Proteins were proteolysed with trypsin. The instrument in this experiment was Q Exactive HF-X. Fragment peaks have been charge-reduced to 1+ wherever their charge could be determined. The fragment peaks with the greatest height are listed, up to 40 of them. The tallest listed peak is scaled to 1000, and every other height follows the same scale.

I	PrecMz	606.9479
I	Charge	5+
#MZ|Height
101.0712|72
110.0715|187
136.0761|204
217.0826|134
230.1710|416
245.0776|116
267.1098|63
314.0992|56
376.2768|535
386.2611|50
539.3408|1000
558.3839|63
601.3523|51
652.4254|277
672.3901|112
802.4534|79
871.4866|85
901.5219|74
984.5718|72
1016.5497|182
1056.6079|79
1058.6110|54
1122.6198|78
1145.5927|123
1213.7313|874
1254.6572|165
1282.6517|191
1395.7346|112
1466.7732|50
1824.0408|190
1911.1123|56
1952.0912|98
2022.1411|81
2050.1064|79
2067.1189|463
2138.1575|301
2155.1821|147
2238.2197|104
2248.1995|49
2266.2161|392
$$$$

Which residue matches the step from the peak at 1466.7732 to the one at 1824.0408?
The gap comes to 357.2676. The residue that fits is lysine (K) with a TMT 6/10/11-plex tag, residue mass 357.2579.

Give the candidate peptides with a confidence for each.
DESLK(+229.16)VDEHLAK(+229.16)QDAQILYK(+229.16) [near certain, 99%]

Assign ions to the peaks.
[(101.0712, "imm. Q"), (110.0715, "imm. H"), (136.0761, "imm. Y"), (217.0826, "a2"), (230.1710, "tag ion"), (245.0776, "b2"), (267.1098, "internal-EH"), (314.0992, "b3-H2O"), (376.2768, "y1"), (539.3408, "y2"), (558.3839, "internal-SLK(+229.16)"), (601.3523, "internal-K(+229.16)QD"), (652.4254, "y3"), (672.3901, "y13+++"), (802.4534, "b5"), (901.5219, "b6"), (1016.5497, "b7"), (1056.6079, "y14-H2O++"), (1145.5927, "b8"), (1254.6572, "a9"), (1282.6517, "b9"), (1395.7346, "b10"), (1466.7732, "b11"), (1824.0408, "b12"), (1952.0912, "b13"), (2050.1064, "b14-NH3"), (2067.1189, "b14"), (2138.1575, "b15"), (2238.2197, "a16"), (2248.1995, "b16-H2O"), (2266.2161, "b16")]

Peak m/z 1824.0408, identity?
The m/z 1824.0408 peak is b12, meaning the first 12 residues (DESLKVDEHLAK), charge 1+.